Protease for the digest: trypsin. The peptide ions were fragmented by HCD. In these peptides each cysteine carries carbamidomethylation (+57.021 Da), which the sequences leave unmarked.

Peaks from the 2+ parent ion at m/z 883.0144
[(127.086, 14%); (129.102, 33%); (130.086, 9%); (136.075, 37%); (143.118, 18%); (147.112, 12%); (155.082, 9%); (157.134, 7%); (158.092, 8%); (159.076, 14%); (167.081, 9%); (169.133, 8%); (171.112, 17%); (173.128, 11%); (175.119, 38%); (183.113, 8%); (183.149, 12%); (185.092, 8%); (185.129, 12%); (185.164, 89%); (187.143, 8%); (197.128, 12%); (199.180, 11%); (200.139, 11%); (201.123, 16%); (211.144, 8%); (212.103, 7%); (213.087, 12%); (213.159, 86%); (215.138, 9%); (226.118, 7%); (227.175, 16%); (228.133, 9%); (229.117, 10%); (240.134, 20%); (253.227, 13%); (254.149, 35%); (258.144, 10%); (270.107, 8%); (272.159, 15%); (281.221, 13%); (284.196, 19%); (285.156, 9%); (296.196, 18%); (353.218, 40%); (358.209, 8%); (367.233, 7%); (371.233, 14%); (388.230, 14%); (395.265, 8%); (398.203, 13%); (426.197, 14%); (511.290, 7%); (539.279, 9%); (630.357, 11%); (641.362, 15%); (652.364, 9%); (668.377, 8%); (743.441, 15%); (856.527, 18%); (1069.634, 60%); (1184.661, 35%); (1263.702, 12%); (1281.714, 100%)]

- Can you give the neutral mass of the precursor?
  The expression (m/z − 1.00728) × 2 evaluates to 1764.014 Da.

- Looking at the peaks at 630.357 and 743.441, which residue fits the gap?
  The spacing of 113.084 matches leucine or isoleucine (L/I), whose residue mass is 113.084.

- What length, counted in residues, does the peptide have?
  It contains 17 residues.

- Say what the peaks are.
  175.12 = y1 +R; 388.23 = y3 +NV; 630.36 = y5 +LE; 743.44 = y6 +L; 856.53 = y7 +L; 1069.63 = y10 +GGV; 1184.66 = y11 +D; 1281.71 = y12 +P; 641.36 = y12++; 213.16 = b2 +LV; 284.20 = b3 +A; 371.23 = b4 +S; 158.09 = y1-NH3; 1263.70 = y12-H2O; 353.22 = b4-H2O; 185.16 = a2; 143.12 = internal VA-CO; 159.08 = internal AS; 171.11 = internal VA; 173.13 = internal SL-CO; 183.11 = internal SL-H2O; 183.15 = internal LP-CO; 185.09 = internal PD-CO; 199.18 = internal LL-CO; 201.12 = internal SL; 211.14 = internal LP; 213.09 = internal PD; 227.18 = internal LL; 240.13 = internal VAS-H2O; 254.15 = internal ASL-H2O; 258.14 = internal VAS; 270.11 = internal PDG; 272.16 = internal ASL; 426.20 = internal PDGGV; 539.28 = internal PDGGVL

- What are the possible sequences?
  LVASLPDGGVLLLENVR
Confidence: 0.99
Other candidates: none

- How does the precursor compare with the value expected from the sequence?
  We calculate m/z 883.0145, so the error is -0.2 ppm.

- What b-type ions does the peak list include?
  b2, b3 and b4.